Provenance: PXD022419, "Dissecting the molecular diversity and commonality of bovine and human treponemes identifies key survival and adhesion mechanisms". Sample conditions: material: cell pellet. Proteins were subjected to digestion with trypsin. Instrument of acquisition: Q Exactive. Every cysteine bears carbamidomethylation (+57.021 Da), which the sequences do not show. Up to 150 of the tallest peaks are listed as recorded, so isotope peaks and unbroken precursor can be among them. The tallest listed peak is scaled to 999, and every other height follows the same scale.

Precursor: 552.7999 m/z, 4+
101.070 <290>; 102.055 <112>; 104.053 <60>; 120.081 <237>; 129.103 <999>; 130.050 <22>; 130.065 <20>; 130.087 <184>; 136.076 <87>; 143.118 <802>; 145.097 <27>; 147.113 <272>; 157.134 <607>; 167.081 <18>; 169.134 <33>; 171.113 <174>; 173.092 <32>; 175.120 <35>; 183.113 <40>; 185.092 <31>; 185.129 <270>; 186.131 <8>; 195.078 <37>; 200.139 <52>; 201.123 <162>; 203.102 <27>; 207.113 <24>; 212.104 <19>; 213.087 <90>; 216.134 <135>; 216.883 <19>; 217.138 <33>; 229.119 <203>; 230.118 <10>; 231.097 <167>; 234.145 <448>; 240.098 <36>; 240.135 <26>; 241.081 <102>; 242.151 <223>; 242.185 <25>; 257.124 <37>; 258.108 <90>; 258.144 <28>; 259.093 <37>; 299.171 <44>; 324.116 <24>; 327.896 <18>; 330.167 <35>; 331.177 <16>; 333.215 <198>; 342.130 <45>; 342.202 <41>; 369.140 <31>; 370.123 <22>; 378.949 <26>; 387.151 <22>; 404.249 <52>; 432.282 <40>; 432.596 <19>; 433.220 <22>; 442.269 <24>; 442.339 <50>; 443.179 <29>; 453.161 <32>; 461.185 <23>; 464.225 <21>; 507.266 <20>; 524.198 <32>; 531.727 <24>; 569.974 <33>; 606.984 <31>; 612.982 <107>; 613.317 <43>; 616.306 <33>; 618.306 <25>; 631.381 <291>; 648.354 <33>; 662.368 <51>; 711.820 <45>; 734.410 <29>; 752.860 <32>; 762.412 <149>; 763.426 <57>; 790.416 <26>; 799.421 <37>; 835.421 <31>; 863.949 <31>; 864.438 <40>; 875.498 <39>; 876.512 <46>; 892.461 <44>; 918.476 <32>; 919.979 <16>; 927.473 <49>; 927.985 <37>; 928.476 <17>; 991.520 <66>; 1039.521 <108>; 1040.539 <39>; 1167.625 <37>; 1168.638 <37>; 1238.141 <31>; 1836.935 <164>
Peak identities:
  147.113 y(1)
  234.145 y(2)
  333.215 y(3)
  432.282 y(4)
  662.368 y(6)
  892.461 y(8)
  1039.521 y(9)
  1167.625 y(10)
  648.354 y(11)^2
  734.410 y(13)^2
  927.473 y(16)^2
  185.129 b(2)
  242.151 b(3)
  129.103 y(1)-H2O
  130.087 y(1)-NH3
  216.134 y(2)-H2O
  790.416 y(14)-NH3^2
  1836.935 y(16)-NH3
  918.476 y(16)-H2O^2
  157.134 a(2)
  299.171 internal-GIQ
  330.167 internal-TEV
  369.140 internal-QEE-H2O
  387.151 internal-QEE
  461.185 internal-TETE
  101.070 immonium Q
  102.055 immonium E
  120.081 immonium F
  186.131 b(2) M+1
  217.138 y(2)-H2O M+1
  1168.638 y(10) M+1
Shortlist: {"LAGIQEETAKKFTETEVVSK": 0.99}
Modifications: none | Formula: C97H162N24O34 | Cleavages seen: 13 of 19 | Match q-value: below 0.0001 | Protein match: Antigen TyF1 (FUT82_14230, A0A0B7GSH7) | Measured neutral mass: 2207.170 Da
Probable co-eluting peptide: LDIMGGLKEK/2 at m/z 552.31, with b(2) 229.119, b(3) 342.202, y(3) 404.249, y(6) 631.381, y(8) 875.498